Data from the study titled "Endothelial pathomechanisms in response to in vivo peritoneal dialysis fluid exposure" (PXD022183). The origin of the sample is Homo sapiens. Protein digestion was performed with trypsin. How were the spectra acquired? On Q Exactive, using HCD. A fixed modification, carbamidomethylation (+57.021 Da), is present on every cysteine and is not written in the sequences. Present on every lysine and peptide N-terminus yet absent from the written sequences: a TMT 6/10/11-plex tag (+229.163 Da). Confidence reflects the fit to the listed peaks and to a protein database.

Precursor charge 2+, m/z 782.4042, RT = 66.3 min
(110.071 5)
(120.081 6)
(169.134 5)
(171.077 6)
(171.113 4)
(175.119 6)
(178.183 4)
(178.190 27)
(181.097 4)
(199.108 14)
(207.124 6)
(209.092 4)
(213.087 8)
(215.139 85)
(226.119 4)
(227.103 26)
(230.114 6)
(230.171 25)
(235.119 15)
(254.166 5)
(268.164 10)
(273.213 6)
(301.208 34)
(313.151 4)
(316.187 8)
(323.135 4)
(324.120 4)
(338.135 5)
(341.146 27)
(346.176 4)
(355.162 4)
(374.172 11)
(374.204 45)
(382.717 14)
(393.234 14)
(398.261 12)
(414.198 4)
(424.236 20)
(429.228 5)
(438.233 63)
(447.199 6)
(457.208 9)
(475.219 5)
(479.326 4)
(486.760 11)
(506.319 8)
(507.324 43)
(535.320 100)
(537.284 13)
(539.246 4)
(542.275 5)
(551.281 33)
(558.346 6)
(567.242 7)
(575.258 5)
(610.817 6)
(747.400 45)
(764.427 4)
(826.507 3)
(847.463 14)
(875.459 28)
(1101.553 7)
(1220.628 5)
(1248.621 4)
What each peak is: y2 +PV (215.14) | y3 +T (316.19) | b1 +A (301.21) | b2 +P (398.26) | b3 +H (535.32) | b5 +PD (747.40) | b6 +Q (875.46) | b6²⁺ (438.23) | b7²⁺ +P (486.76) | b8 +E (1101.55) | b8²⁺ (551.28) | b9 +F (1248.62) | b6-H2O²⁺ (429.23) | b8-H2O²⁺ (542.28) | a1 (273.21) | a3 (507.32) | a6 (847.46) | a9 (1220.63) | internal-TP-CO (171.11) | internal-TP-H2O (181.10) | internal-TP (199.11) | internal-PH-CO (207.12) | internal-PE-H2O (209.09) | internal-PD (213.09) | internal-QP (226.12) | internal-PE (227.10) | internal-PH (235.12) | internal-PDQ (341.15) | internal-FTP (346.18) | internal-QPE (355.16) | internal-PEF (374.17) | internal-PHPD (447.20) | internal-PEFT (475.22) | internal-PDQPE (567.24) | internal-PHPDQ (575.26) | imm(H) (110.07) | imm(F) (120.08) | cleaved tag (230.17)
Best match: APHPDQPEFTPV
ID confidence: very strong
Mass error: +0.4 ppm | Backbone bonds with an ion: 9 of 11 | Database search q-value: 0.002 | Protein match: Collagen alpha-1(XIV) chain (COL14A1, Q05707) | Species: Homo sapiens | Measured neutral mass: 1562.794 Da | Cleavage: one end was not made by the enzyme | Order not shown by the fragments: P4-D5, P11-V12